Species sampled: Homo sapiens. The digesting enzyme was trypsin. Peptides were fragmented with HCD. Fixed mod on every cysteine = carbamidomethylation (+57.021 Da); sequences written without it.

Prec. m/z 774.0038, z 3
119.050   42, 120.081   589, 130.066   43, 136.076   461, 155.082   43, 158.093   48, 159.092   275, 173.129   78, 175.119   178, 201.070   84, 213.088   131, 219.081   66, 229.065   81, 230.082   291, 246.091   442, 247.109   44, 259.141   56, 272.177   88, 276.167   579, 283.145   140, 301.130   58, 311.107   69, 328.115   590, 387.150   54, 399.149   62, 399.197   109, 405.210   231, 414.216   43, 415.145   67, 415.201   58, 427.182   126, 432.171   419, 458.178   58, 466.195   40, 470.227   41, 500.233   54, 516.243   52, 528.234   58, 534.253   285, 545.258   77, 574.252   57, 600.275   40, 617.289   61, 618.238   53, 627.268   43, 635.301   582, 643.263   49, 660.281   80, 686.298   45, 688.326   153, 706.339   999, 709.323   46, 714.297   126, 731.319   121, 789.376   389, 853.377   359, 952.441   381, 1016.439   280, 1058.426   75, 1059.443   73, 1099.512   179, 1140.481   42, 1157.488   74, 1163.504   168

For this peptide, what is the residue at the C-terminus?
That is arginine (R).

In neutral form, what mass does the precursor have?
2318.990 Da, calculated as (m/z − 1.00728) × 3.

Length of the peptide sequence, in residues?
It contains 19 residues.

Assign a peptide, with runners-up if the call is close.
MNWIDAPDDVFYM[+15.9949]ATEETR [very high, 99%]

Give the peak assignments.
y6+ 706.339
internal PDD 328.115
imm F 120.081
y5+ 635.301
y2+ 276.167
imm Y 136.076
b2+ 246.091
b3+ 432.171
y7-CH4SO+ 789.376
y8-CH4SO+ 952.441
y7+ 853.377
y4+ 534.253
y8+ 1016.439
imm W 159.092
y3+ 405.210
y9-CH4SO+ 1099.512
y1+ 175.119
y9+ 1163.504
y6-H2O+ 688.326
internal PD 213.088
b6-NH3+ 714.297
internal PDDV 427.182
b6+ 731.319
b2-NH3+ 229.065
b5+ 660.281
b4+ 545.258
b9+ 1058.426
b10+ 1157.488
internal YM[+15.9949] 311.107
b3-NH3+ 415.145
internal M[+15.9949]A 219.081
y5-H2O+ 617.289
internal FYM[+15.9949] 458.178
internal WID 415.201
internal NW 301.130
b4-NH3+ 528.234
internal PDDVF 574.252
y2-NH3+ 259.141
y4-H2O+ 516.243
b5-NH3+ 643.263
y1-NH3+ 158.093
internal NWI 414.216